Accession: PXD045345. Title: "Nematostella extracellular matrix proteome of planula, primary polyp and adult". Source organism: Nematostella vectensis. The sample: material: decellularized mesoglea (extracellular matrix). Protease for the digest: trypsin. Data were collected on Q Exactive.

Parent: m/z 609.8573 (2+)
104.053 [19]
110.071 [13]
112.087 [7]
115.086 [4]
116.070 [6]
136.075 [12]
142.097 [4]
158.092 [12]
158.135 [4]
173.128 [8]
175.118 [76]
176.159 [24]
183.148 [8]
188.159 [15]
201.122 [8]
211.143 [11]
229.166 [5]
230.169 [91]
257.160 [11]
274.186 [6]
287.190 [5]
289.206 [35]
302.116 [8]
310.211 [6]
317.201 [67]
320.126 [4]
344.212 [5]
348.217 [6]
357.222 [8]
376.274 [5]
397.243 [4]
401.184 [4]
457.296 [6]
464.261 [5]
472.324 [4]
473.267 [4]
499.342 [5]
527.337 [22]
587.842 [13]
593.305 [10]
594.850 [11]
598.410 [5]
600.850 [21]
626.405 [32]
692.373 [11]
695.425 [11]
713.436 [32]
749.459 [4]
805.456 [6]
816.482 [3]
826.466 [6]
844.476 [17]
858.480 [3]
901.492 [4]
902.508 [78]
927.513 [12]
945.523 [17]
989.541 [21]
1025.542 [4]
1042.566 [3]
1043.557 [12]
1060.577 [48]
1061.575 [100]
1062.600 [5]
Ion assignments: 175.118 y1 +R | 274.186 y2 +V | 593.305 y5 +SMT | 692.373 y6 +V | 805.456 y7 +L | 902.508 y8 +P | 317.201 b1 +(tmt)-S | 527.337 b3 +PL | 626.405 b4 +V | 713.436 b5 +S | 844.476 b6 +M | 945.523 b7 +T | 158.092 y1-NH3 | 257.160 y2-NH3 | 357.222 y3-H2O | 695.425 b5-H2O | 826.466 b6-H2O | 927.513 b7-H2O | 289.206 a1 | 499.342 a3 | 598.410 a4 | 816.482 a6 | 600.850 precursor-H2O++ | 173.128 internal TV-CO | 183.148 internal PL-CO | 201.122 internal TV | 211.143 internal PL | 302.116 internal SMT-H2O | 310.211 internal PLV | 320.126 internal SMT | 397.243 internal PLVS | 104.053 imm M | 112.087 imm R-NH3 | 230.169 intact tag
Possible identities:
  (tmt)-SPLVSMTVR	0.99
Calculated monoisotopic mass: 1217.7005 Da
Cleavages seen: 8 of 8
Protein's organism: Nematostella vectensis